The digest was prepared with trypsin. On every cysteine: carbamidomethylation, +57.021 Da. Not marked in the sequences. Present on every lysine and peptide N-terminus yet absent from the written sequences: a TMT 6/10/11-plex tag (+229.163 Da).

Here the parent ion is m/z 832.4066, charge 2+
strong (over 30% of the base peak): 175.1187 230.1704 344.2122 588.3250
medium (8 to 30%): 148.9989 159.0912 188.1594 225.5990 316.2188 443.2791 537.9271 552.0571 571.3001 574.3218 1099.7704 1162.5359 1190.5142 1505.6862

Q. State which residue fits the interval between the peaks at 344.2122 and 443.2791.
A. Here the gap is 99.0669, a match for valine (V) with its residue mass of 99.0684.

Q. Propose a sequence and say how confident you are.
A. NVMSGDQDNWLR (0.99)

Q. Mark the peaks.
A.
159.0912,W immonium
175.1187,y(1)
230.1704,intact tag
316.2188,a(1)
344.2122,b(1)
443.2791,b(2)
571.3001,y(4)-NH3
574.3218,b(3)
588.3250,y(4)

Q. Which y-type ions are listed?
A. y1 and y4.